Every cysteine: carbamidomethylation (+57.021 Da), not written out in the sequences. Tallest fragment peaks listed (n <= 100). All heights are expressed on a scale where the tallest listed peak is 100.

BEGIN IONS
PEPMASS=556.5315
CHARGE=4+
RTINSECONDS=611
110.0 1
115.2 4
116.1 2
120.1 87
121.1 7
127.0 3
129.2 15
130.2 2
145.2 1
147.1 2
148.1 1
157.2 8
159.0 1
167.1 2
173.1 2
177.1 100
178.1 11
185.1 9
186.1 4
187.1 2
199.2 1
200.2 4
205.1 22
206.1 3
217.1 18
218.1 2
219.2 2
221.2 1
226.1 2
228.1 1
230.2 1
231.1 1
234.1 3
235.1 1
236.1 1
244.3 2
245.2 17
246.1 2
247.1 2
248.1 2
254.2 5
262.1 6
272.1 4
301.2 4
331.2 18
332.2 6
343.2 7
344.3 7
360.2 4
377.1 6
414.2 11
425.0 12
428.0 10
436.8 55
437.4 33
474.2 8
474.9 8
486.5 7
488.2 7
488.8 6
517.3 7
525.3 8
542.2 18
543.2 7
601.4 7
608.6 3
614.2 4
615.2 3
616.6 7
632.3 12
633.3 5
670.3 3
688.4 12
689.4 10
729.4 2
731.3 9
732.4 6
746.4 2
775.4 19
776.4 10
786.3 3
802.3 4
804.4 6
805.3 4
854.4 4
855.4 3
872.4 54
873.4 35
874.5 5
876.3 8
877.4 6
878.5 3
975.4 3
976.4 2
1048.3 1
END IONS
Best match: GFGDPFSGKDPFVPSSAAKPSK, high, 99%
Molecular formula: C102H151N25O31
Precursor mass error: -1.7 ppm
Bond coverage: 11 of 21
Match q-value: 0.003
Order taken from the database: G1-F2, F6-D10, P11-V13, A17-K19, P20-S21
Peak identities: y_1 at 147.1 | y_3 at 331.2 | y_6 at 601.4 | y_6++ at 301.2 | y_7 at 688.4 | y_8 at 775.4 | y_9 at 872.4 | y_9++ at 436.8 | y_12++ at 608.6 | b_2 at 205.1 | b_3 at 262.1 | b_4 at 377.1 | b_5 at 474.2 | y_1-H2O at 129.2 | y_2-NH3 at 217.1 | b_9-NH3 at 876.3 | a_2 at 177.1 | imm(F) at 120.1 | y_8 isotope at 776.4 | y_9 isotope at 873.4

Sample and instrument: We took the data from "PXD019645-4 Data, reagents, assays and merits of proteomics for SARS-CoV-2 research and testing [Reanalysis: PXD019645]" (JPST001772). The proteins were cleaved with trypsin. Spectrometer: Orbitrap Fusion Lumos. Fragment tolerance: 0.5 m/z.